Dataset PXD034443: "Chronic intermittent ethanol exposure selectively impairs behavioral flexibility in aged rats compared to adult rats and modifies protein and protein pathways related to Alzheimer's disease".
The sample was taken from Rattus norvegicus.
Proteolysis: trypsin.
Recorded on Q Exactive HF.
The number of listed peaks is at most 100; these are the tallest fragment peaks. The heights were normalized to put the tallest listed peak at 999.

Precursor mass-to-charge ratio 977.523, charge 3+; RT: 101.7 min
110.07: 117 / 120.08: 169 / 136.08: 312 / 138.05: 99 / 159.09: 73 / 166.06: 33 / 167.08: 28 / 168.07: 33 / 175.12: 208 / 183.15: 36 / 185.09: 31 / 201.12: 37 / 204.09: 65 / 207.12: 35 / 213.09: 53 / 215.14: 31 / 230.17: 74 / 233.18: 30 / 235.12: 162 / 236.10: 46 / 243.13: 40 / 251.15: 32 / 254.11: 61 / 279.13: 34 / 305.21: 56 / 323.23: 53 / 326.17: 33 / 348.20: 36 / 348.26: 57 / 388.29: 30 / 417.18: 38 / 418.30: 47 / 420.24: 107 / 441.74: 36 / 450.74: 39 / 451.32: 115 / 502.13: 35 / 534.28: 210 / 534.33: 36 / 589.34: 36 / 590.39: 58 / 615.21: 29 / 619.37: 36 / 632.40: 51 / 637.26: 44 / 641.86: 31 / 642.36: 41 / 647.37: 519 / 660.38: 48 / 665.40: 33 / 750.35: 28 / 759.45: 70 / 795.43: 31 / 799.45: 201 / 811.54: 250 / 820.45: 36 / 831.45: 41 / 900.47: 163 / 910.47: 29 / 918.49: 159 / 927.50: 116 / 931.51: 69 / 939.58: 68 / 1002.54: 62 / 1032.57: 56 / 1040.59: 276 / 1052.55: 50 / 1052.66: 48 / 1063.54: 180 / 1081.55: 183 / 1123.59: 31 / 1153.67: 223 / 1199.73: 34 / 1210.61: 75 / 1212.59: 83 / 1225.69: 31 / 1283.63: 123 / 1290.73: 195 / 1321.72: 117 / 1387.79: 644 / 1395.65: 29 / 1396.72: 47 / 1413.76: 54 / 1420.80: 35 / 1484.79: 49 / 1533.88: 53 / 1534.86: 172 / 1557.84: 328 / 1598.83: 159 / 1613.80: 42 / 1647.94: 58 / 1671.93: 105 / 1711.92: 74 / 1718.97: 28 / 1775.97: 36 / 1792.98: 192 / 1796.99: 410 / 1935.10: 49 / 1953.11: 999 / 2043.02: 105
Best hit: (tmtpro)-NDIPSSYMALFPHLLQPVLWER
Confidence: firm
PTMs: a TMTpro tag on the N-terminus
Formula: C131[13C]7H209N31[15N]2O35S
Share of listed intensity explained: 49%
Organism: Rattus norvegicus
Peak labels: 175.12 y1, 799.45 y6, 927.50 y7, 1040.59 y8, 1153.67 y9, 1290.73 y10, 1387.79 y11, 1534.86 y12, 1647.94 y13, 1718.97 y14, 534.28 b2, 647.37 b3, 831.45 b5, 918.49 b6, 1081.55 b7, 1212.59 b8, 1283.63 b9, 1396.72 b10, 1002.54 b15++, 910.47 y7-NH3, 900.47 b6-H2O, 1063.54 b7-H2O, 619.37 a3, 167.08 internal-PS-H2O, 185.09 internal-PS, 207.12 internal-PH-CO, 235.12 internal-PH, 251.15 internal-HL, 326.17 internal-DIP, 348.20 internal-PHL, 589.34 internal-PHLLQ, 637.26 internal-PSSYMA, 110.07 H immonium, 120.08 F immonium, 136.08 Y immonium, 159.09 W immonium, 305.21 whole tag